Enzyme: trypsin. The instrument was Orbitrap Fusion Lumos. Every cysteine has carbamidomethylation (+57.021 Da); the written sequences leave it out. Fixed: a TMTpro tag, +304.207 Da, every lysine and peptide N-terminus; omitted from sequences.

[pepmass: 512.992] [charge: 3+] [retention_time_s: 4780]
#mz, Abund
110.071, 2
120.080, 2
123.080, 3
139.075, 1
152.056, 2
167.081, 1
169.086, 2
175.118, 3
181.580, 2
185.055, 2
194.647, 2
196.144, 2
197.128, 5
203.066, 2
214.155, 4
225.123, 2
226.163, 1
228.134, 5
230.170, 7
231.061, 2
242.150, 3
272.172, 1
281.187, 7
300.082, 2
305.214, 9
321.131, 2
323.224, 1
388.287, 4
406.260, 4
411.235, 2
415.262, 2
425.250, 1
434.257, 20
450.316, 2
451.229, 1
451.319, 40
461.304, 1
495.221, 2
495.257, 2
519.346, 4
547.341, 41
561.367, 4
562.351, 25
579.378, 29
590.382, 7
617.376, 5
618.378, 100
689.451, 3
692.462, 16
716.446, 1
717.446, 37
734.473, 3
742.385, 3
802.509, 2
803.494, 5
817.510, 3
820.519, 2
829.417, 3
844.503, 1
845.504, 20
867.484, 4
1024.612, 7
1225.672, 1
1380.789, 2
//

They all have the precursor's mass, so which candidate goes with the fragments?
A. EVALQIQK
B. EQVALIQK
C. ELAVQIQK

ELAVQIQK, choice C.

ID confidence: 99%
Peak assignments: b3 = 618.378 | b2 = 547.341 | y1 = 451.319 | b4 = 717.446 | y2 = 579.378 | y2-17 = 562.351 | b1 = 434.257 | b5 = 845.504 | y3 = 692.462 | whole tag = 305.214 | a3 = 590.382 | VQ internal = 228.134 | y4-17 = 803.494 | a2 = 519.346 | y2-18 = 561.367 | a1 = 406.260 | QI-28 internal = 214.155 | a4 = 689.451 | QI internal = 242.150 | a5 = 817.510 | y4-18 = 802.509 | y4 = 820.519 | y1^2 = 226.163